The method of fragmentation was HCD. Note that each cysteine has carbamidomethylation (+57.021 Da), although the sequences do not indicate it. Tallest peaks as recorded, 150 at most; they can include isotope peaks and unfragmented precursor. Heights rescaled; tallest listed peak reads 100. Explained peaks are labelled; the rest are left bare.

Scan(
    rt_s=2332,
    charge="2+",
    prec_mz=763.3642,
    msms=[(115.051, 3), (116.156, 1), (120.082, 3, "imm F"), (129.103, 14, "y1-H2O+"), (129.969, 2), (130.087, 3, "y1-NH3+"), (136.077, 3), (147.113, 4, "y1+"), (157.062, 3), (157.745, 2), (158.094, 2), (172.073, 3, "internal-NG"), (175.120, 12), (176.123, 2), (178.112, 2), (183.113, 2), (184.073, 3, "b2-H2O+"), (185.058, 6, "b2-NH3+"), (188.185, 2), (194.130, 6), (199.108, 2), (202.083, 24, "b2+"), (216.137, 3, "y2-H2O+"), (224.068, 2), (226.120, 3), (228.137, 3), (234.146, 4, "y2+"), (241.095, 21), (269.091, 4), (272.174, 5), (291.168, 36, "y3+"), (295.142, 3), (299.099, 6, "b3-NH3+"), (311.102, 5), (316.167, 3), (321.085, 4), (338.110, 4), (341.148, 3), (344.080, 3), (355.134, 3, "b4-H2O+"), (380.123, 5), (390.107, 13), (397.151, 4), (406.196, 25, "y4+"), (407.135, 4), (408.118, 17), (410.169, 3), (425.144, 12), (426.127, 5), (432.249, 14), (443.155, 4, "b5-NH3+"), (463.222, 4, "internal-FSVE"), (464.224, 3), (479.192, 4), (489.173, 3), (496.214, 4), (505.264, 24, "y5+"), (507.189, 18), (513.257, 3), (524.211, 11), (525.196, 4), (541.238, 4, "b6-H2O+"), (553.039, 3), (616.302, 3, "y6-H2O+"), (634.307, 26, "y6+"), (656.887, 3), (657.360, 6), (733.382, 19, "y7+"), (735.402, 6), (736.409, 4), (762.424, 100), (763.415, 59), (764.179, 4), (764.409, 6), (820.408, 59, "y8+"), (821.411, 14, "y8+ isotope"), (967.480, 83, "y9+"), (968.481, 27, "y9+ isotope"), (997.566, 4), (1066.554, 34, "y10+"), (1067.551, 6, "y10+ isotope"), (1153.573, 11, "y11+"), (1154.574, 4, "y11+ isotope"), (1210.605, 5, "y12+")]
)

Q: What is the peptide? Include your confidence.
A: SNNGSVFSVEVDGSK
Reliability: near certain, 99%

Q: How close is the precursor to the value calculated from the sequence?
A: Against the calculated m/z of 763.3601, the error is +5.4 ppm.